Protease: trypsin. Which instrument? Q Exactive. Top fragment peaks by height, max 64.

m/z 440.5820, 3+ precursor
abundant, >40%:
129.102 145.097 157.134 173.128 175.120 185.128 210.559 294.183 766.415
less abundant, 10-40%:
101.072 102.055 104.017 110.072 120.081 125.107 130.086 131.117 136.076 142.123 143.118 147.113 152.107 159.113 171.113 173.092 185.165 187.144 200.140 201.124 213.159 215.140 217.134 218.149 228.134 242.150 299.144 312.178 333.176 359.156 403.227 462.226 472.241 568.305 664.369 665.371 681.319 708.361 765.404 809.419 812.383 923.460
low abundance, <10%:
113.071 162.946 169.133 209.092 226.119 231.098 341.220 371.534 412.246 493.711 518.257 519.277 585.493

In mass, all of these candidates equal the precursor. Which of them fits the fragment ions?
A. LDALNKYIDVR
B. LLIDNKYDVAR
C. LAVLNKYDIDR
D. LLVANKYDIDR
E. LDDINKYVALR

Result: C, LAVLNKYDIDR.

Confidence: confident
Annotation: 175.120 y1, 403.227 y3, 518.257 y4, 681.319 y5, 809.419 y6, 923.460 y7, 462.226 y7²⁺, 568.305 y9²⁺, 185.128 b2, 157.134 a2, 136.076 imm. Y